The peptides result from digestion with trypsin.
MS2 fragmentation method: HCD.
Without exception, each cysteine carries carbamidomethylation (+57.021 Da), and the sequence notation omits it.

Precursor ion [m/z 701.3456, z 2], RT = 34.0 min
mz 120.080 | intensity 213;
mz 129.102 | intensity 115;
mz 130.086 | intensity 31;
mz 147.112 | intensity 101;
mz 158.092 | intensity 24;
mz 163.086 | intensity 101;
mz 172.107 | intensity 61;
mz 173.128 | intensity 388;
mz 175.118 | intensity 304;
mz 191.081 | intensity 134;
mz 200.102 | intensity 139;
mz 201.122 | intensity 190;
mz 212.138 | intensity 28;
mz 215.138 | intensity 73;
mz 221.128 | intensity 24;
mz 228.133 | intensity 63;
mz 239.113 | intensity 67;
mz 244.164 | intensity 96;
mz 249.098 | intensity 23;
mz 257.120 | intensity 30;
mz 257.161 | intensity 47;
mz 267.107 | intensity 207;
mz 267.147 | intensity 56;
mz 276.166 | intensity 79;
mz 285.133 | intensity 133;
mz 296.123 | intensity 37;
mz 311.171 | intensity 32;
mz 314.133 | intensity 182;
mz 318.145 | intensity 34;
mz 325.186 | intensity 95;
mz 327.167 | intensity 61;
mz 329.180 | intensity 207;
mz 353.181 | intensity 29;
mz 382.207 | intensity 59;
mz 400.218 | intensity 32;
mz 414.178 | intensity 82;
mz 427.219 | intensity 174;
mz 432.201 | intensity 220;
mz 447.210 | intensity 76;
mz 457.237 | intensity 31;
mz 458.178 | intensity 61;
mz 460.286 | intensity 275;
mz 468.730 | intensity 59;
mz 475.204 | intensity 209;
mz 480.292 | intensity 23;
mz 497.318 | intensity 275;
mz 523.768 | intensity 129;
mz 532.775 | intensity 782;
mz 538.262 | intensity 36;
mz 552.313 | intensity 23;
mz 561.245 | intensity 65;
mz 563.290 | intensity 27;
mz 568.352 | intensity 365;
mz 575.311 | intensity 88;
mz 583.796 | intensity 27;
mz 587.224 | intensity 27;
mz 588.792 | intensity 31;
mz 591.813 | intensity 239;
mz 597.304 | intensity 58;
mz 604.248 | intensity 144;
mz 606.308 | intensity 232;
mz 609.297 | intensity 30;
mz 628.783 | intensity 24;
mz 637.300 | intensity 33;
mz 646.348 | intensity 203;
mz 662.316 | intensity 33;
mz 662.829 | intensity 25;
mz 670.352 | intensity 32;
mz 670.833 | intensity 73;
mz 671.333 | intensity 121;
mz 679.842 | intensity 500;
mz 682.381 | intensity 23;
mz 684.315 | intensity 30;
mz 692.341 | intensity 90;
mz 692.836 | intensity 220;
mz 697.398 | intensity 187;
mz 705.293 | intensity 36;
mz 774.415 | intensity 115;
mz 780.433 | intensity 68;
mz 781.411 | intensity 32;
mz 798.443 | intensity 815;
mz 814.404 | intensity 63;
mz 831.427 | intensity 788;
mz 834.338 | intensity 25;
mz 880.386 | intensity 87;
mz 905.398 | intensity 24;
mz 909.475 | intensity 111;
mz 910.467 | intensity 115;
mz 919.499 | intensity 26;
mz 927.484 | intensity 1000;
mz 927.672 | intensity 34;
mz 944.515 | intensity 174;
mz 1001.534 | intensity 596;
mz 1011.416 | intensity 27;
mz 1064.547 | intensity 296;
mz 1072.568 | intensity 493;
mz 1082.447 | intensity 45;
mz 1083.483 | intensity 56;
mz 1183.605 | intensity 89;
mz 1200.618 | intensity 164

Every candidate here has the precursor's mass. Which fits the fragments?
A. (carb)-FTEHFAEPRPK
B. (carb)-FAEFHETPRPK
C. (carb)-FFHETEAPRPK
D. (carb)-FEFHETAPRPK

C, that is, (carb)-FFHETEAPRPK.

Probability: 99%
Fragment annotation: imm(F) (120.080), y1-H2O (129.102), y1-NH3 (130.086), y1 (147.112), a1 (163.086), b1 (191.081), int HE-CO (239.113), y2 (244.164), int HE-H2O (249.098), int HE (267.107), y5-NH3²⁺ (276.166), int FH (285.133), int FHE (414.178), a3 (447.210), b3 (475.204), y4-NH3 (480.292), y4 (497.318), y9-H2O²⁺ (523.768), y9²⁺ (532.775), y5 (568.352), y10-H2O²⁺ (597.304), b4 (604.248), y10²⁺ (606.308), prec-H2O²⁺ (692.341), prec-NH3²⁺ (692.836), y6 (697.398), b5 (705.293), y7-H2O (780.433), y7-NH3 (781.411), y7 (798.443), b6 (834.338), y8-H2O (909.475), y8-NH3 (910.467), y8 (927.484), y9 (1064.547)